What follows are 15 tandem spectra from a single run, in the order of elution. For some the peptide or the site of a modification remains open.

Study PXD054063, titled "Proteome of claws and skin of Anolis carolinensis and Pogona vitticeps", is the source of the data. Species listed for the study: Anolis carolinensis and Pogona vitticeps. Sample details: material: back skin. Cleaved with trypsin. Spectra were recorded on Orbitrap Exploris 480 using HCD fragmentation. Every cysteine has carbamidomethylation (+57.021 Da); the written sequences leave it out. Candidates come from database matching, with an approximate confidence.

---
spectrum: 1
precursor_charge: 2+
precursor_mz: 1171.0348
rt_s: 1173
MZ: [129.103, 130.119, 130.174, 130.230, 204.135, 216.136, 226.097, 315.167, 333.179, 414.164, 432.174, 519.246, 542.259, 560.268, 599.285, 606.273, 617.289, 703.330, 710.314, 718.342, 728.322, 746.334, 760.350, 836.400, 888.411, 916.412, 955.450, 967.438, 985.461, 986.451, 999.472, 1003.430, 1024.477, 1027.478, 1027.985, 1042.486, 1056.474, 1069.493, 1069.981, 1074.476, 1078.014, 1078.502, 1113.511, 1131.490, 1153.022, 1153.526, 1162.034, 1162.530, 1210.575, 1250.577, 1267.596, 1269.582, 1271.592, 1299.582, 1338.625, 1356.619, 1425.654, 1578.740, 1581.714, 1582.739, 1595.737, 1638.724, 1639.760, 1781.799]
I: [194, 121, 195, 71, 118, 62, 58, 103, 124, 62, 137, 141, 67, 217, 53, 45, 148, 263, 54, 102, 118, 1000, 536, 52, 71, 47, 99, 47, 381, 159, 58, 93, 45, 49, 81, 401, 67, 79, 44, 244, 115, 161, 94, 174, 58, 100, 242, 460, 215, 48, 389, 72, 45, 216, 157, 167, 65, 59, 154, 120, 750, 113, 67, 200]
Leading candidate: GETGSKGEP(+15.99)GSAGPAGPQGPSGEEGK
Confidence: moderate
Fragment matches:
  129.103 y1-H2O+
  204.135 y2+
  216.136 internal SK
  315.167 y3-H2O+
  333.179 y3+
  414.164 b5-H2O+
  432.174 b5+
  519.246 y5+
  542.259 b6-H2O+
  560.268 b6+
  599.285 b7-H2O+
  606.273 y6+
  617.289 b7+
  703.330 y7+
  718.342 a8+
  728.322 b8-H2O+
  746.334 b8+
  760.350 y8+
  888.411 y9+
  916.412 b10+
  955.450 y21++
  967.438 y10-H2O+
  985.461 y10+
  1003.430 b11+
  1024.477 y11-H2O+
  1027.478 y23++
  1027.985 y23++ isotope
  1042.486 y11+
  1056.474 b12-H2O+
  1069.493 y24-NH3++
  1074.476 b12+
  1078.014 y24++
  1113.511 y12+
  1131.490 b13+
  1162.034 precursor-H2O++
  1162.530 precursor-NH3++
  1210.575 y13+
  1250.577 y14-NH3+
  1267.596 y14+
  1271.592 a15+
  1299.582 b15+
  1338.625 y15+
  1356.619 b16+
  1425.654 y16+
  1581.714 b18+
  1595.737 y18+
  1638.724 b19+
  1781.799 y20+

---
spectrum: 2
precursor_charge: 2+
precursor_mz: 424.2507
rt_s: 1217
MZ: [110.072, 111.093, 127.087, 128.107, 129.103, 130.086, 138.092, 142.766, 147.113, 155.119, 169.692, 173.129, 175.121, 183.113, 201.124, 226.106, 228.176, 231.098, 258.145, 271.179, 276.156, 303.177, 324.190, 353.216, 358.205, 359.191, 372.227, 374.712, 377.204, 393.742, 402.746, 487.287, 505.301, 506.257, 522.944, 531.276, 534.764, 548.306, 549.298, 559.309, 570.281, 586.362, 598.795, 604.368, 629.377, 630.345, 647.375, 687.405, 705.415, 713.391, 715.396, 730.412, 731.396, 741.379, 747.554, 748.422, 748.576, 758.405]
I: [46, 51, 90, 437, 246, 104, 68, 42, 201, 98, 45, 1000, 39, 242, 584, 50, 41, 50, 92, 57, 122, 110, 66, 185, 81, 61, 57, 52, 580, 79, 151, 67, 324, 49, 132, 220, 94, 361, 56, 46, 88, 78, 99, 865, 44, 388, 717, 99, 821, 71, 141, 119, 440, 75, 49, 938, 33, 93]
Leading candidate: VTVK(+43.01)TEK
Confidence: strong
Modified residues: carbamylation on K4 | Matched intensity: 58% | Bond coverage: 6 of 6
Fragment matches:
  129.103 y1-H2O+
  130.086 y1-NH3+
  147.113 y1+
  173.129 a2+
  183.113 b2-H2O+
  201.124 b2+
  231.098 internal TE
  258.145 y2-H2O+
  271.179 internal VK(+43.01)
  276.156 y2+
  324.190 y5++
  359.191 y3-H2O+
  372.227 internal TVK(+43.01)
  374.712 y6++
  377.204 y3+
  531.276 y4-NH3+
  548.306 y4+
  630.345 y5-NH3+
  647.375 y5+
  730.412 y6-H2O+
  731.396 y6-NH3+
  748.422 y6+

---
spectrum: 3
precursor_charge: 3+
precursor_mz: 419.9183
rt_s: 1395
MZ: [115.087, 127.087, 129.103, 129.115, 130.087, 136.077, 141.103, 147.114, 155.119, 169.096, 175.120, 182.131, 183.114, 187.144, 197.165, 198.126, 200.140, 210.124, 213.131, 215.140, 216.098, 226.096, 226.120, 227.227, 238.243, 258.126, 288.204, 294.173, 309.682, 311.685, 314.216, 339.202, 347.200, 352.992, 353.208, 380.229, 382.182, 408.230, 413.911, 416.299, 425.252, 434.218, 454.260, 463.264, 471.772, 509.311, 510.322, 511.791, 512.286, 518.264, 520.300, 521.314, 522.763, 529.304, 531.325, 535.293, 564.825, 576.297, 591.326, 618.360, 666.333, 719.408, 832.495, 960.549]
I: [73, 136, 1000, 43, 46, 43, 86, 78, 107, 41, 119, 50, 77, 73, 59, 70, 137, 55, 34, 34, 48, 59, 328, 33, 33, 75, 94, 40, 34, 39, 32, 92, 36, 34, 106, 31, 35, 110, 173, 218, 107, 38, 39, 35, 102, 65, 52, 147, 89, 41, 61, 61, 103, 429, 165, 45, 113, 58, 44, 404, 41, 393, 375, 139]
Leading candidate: KAPQLTSDKIR as its M+1 isotope
Confidence: very strong
Modified residues: none | Matched intensity: 60% | Bond coverage: 10 of 10 | Species: Pogona vitticeps
Fragment matches:
  129.115 imm. R
  141.103 internal AP-CO
  169.096 internal AP
  175.120 y1+
  182.131 b2-H2O+
  183.114 b2-NH3+
  187.144 internal LT-CO
  198.126 internal PQ-CO
  200.140 b2+
  213.131 b4++
  215.140 internal LT
  226.120 internal PQ
  288.204 y2+
  309.682 y5++
  311.685 b6-NH3++
  339.202 internal PQL
  353.208 y9+++
  408.230 b4-NH3+
  413.911 precursor-NH3+++
  416.299 y3+
  425.252 b4+
  471.772 y8-H2O++
  520.300 y9-H2O++
  521.314 b5-NH3+
  529.304 y9++
  531.325 y4+
  564.825 y10++
  618.360 y5+
  719.408 y6+
  832.495 y7+
  960.549 y8+

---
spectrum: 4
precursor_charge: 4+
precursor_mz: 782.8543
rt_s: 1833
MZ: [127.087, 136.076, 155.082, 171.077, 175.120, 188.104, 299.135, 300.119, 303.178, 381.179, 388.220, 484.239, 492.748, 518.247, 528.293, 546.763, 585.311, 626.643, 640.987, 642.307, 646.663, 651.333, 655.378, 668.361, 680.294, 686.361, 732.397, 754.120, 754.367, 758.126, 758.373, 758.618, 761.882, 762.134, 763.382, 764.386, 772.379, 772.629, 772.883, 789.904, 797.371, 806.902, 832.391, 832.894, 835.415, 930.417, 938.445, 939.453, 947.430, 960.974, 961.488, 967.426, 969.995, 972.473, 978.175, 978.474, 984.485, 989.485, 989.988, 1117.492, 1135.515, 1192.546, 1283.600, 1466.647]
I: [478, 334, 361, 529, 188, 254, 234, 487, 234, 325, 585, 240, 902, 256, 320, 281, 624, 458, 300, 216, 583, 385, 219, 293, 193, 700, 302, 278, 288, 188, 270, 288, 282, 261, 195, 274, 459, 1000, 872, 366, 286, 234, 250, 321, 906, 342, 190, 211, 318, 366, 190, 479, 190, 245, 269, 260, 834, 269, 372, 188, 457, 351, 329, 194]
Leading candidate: GPP(+15.99)GPNGP(+15.99)PGSP(+15.99)GYQGPPGEP(+15.99)GEP(+15.99)GQTGPQGAR
Confidence: very weak
Competing matches: GPPGP(+15.99)NGPP(+15.99)GSP(+15.99)GYQGPPGEP(+15.99)GEP(+15.99)GQTGPQGAR, very weak; GPPGPNGP(+15.99)P(+15.99)GSP(+15.99)GYQGPPGEP(+15.99)GEP(+15.99)GQTGPQGAR, very weak; GPP(+15.99)GP(+15.99)NGPPGSP(+15.99)GYQGPPGEP(+15.99)GEP(+15.99)GQTGPQGAR, very weak
The site of the modification is ambiguous.
Fragment matches under the best match:
  127.087 a2+
  136.076 imm. Y
  155.082 b2+
  175.120 y1+
  299.135 internal P(+15.99)GQ
  300.119 internal GEP(+15.99)
  303.178 y3+
  381.179 internal PPGE
  484.239 y10-NH3++
  492.748 y10++
  528.293 y5+
  585.311 y6+
  642.307 y13++
  686.361 y7+
  832.391 y17++
  832.894 y17++ isotope
  947.430 b11+
  984.485 y10+
  1117.492 b13+
  1283.600 y13+

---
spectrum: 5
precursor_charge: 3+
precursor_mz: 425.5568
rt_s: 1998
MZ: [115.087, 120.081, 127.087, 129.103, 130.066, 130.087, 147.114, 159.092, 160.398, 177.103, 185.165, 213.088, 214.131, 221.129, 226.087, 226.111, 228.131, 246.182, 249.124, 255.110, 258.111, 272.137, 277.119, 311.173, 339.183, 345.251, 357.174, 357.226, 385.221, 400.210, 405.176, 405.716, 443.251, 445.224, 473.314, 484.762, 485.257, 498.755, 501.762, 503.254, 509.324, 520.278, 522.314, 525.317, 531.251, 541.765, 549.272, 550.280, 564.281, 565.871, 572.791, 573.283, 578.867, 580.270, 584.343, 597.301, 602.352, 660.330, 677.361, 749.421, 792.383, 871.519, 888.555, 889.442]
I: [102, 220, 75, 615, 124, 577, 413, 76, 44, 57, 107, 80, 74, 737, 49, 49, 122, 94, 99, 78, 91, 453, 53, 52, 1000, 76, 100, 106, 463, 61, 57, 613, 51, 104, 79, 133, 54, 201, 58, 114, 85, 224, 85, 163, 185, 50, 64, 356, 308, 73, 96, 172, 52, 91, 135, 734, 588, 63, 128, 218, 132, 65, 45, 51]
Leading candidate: RDLPDGRWMK as its M+1 isotope
Confidence: very strong
Modified residues: none | Matched intensity: 59% | Bond coverage: 7 of 9 | Species: Pogona vitticeps
Fragment matches:
  129.103 y1-H2O+
  130.087 y1-NH3+
  147.114 y1+
  159.092 imm. W
  213.088 internal PD
  214.131 internal GR
  255.110 b2-NH3+
  272.137 b2+
  339.183 y5++
  357.226 a3+
  385.221 b3+
  400.210 internal GRW
  405.716 b7++
  445.224 y7++
  498.755 b8++
  501.762 y8++
  531.251 internal GRWM
  550.280 y9-H2O++
  564.281 b9++
  580.270 b5-NH3+
  597.301 b5+
  660.330 y5-NH3+
  677.361 y5+
  792.383 y6+
  889.442 y7+

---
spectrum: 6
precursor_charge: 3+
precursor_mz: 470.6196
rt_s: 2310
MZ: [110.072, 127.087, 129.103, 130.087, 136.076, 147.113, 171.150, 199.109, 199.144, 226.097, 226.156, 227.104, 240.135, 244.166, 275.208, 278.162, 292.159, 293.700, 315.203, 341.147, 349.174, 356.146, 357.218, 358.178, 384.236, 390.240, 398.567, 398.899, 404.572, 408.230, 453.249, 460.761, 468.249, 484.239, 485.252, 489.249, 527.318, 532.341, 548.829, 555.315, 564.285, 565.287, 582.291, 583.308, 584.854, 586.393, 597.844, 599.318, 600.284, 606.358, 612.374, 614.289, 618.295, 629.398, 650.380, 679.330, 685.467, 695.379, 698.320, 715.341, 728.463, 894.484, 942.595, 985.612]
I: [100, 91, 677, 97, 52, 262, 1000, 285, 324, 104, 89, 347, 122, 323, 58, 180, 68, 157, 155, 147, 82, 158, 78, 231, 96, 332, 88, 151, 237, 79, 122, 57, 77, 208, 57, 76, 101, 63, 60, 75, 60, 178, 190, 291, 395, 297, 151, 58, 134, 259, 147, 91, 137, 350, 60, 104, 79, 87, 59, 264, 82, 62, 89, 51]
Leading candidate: VVPEEKVPTLK(+43.01)K
Confidence: weak
Competing matches: (+43.01)-VVPEEKVPTLKK, very weak; VVPEEK(+43.01)VPTLKK, very weak
The site of the modification is ambiguous.
Fragment matches under the best match:
  129.103 y1-H2O+
  130.087 y1-NH3+
  147.113 y1+
  171.150 a2+
  199.144 b2+
  315.203 y5++
  356.146 internal PEE
  404.572 y10+++
  484.239 internal PEEK
  532.341 y4+
  548.829 y9-H2O++
  583.308 internal PEEKV
  597.844 y10-NH3++
  606.358 y10++
  612.374 y5-NH3+
  629.398 y5+
  728.463 y6+
  985.612 y8+

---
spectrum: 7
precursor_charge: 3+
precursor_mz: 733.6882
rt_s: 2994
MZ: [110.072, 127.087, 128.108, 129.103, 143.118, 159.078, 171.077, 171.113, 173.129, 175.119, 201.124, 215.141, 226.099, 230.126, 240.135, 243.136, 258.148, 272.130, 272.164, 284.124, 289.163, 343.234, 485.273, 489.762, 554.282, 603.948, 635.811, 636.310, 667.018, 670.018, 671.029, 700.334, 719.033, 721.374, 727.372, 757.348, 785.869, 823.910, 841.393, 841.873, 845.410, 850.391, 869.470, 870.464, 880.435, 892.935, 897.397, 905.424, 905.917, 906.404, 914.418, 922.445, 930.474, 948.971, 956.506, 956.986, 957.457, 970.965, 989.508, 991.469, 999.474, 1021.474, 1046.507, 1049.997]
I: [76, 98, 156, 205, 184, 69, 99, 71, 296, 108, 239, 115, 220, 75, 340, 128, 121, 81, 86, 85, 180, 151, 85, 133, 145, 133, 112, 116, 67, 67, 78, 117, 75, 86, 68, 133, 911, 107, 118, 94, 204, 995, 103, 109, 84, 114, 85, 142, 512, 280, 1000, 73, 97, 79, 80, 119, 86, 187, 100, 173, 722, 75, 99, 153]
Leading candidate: VTGLQEGNEYEFRVSAENR as its M+1 isotope
Confidence: very strong
Modified residues: none | Matched intensity: 55% | Bond coverage: 12 of 18 | Species: Pogona vitticeps
Fragment matches:
  143.118 internal GL-CO
  159.078 internal TG
  171.113 internal GL
  173.129 a2+
  175.119 y1+
  201.124 b2+
  240.135 b3-H2O+
  258.148 b3+
  289.163 y2+
  489.762 y8++
  554.282 y9++
  635.811 y10++
  636.310 y10++ isotope
  700.334 y11++
  785.869 y13++
  841.873 y14-NH3++
  850.391 y14++
  914.418 y15++
  970.965 y16++
  999.474 y17++
  1049.997 y18++

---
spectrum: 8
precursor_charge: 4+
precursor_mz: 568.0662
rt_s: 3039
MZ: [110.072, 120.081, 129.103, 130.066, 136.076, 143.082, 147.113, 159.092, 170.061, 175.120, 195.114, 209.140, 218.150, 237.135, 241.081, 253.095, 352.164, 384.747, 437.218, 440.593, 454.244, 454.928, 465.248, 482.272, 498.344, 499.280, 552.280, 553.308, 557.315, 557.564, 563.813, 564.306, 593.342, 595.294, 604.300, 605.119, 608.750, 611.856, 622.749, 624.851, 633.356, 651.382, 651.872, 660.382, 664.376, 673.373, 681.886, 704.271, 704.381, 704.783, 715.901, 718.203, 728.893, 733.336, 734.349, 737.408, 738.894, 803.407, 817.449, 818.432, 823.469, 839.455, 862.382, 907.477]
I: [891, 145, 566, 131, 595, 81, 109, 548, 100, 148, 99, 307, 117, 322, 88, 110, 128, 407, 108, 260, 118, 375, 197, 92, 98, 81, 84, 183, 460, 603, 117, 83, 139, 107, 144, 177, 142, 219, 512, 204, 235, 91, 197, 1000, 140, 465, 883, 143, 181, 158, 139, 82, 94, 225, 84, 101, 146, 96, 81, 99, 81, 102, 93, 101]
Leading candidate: HVDLKWQPPK(+43.01)NDGGRPILR
Confidence: strong
Modified residues: carbamylation on K10 | Matched intensity: 41% | Bond coverage: 10 of 18 | Species: Pogona vitticeps
Fragment matches:
  110.072 imm. H
  159.092 imm. W
  175.120 y1+
  195.114 internal PP
  209.140 a2+
  237.135 b2+
  352.164 b3+
  384.747 y7++
  454.244 b7++
  454.928 y12+++
  465.248 b4+
  498.344 y4+
  499.280 y9++
  563.813 precursor-NH3++++
  593.342 b5+
  624.851 y11-NH3++
  633.356 y11++
  673.373 y12-NH3++
  681.886 y12++
  737.408 y13-NH3++
  907.477 b7+

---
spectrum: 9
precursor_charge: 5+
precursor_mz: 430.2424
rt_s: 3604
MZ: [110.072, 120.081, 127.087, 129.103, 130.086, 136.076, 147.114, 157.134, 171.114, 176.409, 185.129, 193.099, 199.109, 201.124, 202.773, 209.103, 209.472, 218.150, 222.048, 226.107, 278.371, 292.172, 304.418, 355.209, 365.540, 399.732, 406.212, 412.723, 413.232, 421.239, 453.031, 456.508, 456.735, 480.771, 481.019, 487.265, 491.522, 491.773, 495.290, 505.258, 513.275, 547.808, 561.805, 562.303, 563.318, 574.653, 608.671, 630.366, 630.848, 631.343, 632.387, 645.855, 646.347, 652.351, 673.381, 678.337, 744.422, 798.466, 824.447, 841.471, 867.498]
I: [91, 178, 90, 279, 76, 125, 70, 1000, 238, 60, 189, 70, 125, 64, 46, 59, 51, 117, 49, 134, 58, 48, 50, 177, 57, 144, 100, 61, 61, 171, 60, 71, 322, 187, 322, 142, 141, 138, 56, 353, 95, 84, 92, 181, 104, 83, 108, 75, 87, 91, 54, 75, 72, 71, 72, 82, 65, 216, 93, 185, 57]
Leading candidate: ALPTGYKLPHDIPAFK(+43.01)HAK
Confidence: weak
Fragment matches:
  110.072 imm. H
  120.081 imm. F
  129.103 y1-H2O+
  130.086 y1-NH3+
  136.076 imm. Y
  147.114 y1+
  157.134 a2+
  185.129 b2+
  201.124 y2-NH3+
  218.150 y2+
  355.209 y3+
  412.723 y7-NH3++
  421.239 y7++
  487.265 internal PAFK(+43.01)
  652.351 y11++
  673.381 y5+
  744.422 y6+
  824.447 y7-NH3+
  841.471 y7+

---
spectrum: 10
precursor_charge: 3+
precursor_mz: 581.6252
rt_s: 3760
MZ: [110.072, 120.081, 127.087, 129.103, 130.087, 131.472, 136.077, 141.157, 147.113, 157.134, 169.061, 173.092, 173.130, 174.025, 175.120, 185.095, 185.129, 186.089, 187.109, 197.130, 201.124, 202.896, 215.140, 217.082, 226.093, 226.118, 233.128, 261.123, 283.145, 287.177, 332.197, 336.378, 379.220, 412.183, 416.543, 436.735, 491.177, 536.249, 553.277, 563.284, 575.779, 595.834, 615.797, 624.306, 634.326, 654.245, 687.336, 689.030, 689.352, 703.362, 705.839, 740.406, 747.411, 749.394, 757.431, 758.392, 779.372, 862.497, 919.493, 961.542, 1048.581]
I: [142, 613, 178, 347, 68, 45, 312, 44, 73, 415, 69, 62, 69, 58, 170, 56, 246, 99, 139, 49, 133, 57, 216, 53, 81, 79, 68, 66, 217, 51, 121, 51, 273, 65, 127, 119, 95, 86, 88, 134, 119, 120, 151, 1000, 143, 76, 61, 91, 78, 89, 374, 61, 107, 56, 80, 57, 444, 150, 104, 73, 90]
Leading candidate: ALFYPYDDSPELRR as its M+1 isotope
Confidence: very strong
Modified residues: none | Matched intensity: 53% | Bond coverage: 8 of 13 | Species: Pogona vitticeps
Fragment matches:
  120.081 imm. F
  136.077 imm. Y
  157.134 a2+
  175.120 y1+
  185.129 b2+
  233.128 internal YP-CO
  261.123 internal YP
  287.177 y4++
  332.197 b3+
  379.220 y6++
  436.735 y7++
  491.177 internal PYDD
  575.779 y9++
  615.797 y10-NH3++
  624.306 y10++
  705.839 y11++
  740.406 y6-NH3+
  757.431 y6+
  779.372 y12++

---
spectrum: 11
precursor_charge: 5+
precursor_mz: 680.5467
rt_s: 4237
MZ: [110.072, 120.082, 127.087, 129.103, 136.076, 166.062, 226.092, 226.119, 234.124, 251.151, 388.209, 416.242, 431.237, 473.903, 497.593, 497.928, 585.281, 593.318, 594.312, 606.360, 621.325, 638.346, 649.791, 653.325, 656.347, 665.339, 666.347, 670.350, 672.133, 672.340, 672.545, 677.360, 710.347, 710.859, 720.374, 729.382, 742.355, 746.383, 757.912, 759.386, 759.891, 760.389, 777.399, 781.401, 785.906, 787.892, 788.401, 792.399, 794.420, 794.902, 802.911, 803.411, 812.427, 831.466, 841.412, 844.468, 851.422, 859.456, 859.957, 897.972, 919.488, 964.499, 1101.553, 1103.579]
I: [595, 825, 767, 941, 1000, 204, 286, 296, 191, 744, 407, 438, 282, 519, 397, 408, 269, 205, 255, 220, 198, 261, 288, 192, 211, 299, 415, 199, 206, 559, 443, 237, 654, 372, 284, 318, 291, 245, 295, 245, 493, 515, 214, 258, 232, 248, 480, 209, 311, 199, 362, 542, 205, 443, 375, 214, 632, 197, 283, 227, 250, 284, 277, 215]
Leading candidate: IHHPDRPSIHDNVYLFQGK(+43.01)HLWAYAQGR
Confidence: very weak
Fragment matches:
  110.072 imm. H
  120.082 imm. F
  136.076 imm. Y
  251.151 b2+
  388.209 b3+
  431.237 y4+
  473.903 b12+++
  653.325 b11++
  665.339 y6+
  710.347 b12++
  729.382 y12++
  759.891 b13++
  760.389 b13++ isotope
  802.911 y13++
  803.411 y13++ isotope
  841.412 b14++
  851.422 y7+
  859.456 y14++
  859.957 y14++ isotope
  897.972 b15++
  964.499 y8+
  1101.553 y9+

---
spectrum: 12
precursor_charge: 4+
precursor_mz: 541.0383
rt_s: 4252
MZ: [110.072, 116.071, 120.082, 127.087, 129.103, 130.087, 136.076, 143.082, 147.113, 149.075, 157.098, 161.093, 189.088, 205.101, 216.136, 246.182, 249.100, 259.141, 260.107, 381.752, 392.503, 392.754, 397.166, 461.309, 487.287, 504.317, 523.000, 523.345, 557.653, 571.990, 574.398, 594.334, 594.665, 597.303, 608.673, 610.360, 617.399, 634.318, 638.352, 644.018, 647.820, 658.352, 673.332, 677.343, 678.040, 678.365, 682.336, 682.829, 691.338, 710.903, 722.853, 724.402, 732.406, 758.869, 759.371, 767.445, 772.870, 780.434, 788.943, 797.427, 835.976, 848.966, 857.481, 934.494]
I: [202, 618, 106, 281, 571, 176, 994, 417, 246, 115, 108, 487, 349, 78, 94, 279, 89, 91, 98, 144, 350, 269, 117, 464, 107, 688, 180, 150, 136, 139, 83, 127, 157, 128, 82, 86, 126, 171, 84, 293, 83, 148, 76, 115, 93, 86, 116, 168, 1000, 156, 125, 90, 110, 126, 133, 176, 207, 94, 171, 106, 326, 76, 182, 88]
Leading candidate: STMQHLNDRLANYLSK(+43.01)VK
Confidence: strong
Modified residues: carbamylation on K16 | Matched intensity: 53% | Bond coverage: 10 of 17 | Species: Pogona vitticeps
Fragment matches:
  110.072 imm. H
  129.103 y1-H2O+
  130.087 y1-NH3+
  136.076 imm. Y
  147.113 y1+
  161.093 a2+
  189.088 b2+
  246.182 y2+
  259.141 internal SK(+43.01)
  260.107 internal MQ
  397.166 internal MQH
  487.287 y4-NH3+
  504.317 y4+
  571.990 y14+++
  617.399 y5+
  634.318 b11++
  658.352 y16+++
  682.336 b12-H2O++
  682.829 b12-NH3++
  691.338 b12++
  732.406 y12++
  772.870 b13++
  780.434 y13-NH3++
  788.943 y13++
  848.966 y14-NH3++
  857.481 y14++

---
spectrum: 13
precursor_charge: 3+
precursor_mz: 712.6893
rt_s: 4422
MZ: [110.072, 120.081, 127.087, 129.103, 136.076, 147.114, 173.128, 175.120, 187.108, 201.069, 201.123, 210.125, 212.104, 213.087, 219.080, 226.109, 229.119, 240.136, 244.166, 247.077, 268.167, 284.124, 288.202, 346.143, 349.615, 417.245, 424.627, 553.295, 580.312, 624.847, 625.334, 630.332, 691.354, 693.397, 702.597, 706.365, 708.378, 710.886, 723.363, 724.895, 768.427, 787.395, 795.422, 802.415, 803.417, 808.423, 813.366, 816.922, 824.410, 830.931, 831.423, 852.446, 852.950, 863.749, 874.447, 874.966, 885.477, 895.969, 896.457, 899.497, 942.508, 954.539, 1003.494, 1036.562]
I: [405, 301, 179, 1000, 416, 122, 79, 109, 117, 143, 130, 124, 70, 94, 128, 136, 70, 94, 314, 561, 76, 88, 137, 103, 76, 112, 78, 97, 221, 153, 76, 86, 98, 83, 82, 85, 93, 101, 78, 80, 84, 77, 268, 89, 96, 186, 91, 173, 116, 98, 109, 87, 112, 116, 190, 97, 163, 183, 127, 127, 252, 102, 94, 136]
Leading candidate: MDVSAPDVELHGPELK(+43.01)MPK
Confidence: moderate
Fragment matches:
  110.072 imm. H
  129.103 y1-H2O+
  147.114 y1+
  219.080 a2+
  244.166 y2+
  247.077 b2+
  284.124 internal APD
  346.143 b3+
  710.886 y12++
  808.423 y14-NH3++
  816.922 y14++
  852.446 y15++
  852.950 y15++ isotope
  885.477 y7+
  895.969 y16++
  942.508 y8+

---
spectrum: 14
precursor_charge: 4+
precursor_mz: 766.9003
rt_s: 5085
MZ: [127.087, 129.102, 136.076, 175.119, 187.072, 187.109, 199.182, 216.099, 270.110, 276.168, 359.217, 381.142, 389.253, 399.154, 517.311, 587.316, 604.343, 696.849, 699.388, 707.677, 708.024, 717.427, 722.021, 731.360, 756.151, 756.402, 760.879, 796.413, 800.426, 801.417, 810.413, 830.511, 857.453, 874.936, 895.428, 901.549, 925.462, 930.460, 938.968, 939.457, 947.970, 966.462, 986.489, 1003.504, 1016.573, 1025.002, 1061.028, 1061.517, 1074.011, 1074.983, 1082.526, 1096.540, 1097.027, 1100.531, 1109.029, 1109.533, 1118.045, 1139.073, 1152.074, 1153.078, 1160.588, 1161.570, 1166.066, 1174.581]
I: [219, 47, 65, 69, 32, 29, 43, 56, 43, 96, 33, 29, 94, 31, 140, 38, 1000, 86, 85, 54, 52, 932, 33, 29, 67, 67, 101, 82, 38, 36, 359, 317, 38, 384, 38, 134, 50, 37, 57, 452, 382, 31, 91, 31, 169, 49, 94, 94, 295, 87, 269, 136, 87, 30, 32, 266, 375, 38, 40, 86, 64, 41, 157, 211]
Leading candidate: (+43.01)-VQPVCLASTRDLDPPADDLQIIITGWK
Confidence: very weak
Fragment matches:
  129.102 y1-H2O+
  359.217 y6++
  587.316 y5-NH3+
  604.343 y5+
  717.427 y6+
  830.511 y7+
  1109.029 b20-H2O++
  1118.045 b20++
  1166.066 b21-NH3++
  1174.581 b21++

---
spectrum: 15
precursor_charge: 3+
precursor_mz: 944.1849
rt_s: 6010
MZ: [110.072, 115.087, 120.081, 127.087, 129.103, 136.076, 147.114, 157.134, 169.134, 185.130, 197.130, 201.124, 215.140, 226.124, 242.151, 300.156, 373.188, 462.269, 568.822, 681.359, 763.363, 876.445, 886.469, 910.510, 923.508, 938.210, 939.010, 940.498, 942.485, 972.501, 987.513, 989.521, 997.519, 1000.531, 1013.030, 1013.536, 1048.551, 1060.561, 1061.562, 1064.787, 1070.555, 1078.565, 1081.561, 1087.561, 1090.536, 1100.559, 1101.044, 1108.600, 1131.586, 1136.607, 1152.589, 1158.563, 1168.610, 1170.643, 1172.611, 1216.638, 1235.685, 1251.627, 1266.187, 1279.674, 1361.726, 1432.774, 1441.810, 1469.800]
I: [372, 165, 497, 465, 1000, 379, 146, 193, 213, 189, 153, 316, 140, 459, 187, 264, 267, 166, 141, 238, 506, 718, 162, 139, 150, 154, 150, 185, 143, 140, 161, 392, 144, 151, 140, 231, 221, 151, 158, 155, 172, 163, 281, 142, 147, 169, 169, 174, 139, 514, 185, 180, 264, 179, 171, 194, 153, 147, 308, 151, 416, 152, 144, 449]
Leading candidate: IADPVELERIVYAPQFILS(+27.99)ADSLSR
Confidence: very weak
Fragment matches:
  120.081 imm. F
  136.076 imm. Y
  157.134 a2+
  185.130 b2+
  300.156 b3+
  373.188 internal PQF
  462.269 y4+
  568.822 b10++
  681.359 y12++
  763.363 y7+
  876.445 y8+
  972.501 y9-NH3+
  989.521 y9+
  1136.607 y10+
  1266.187 y22++
  1361.726 y12+
  1441.810 a13+
  1469.800 b13+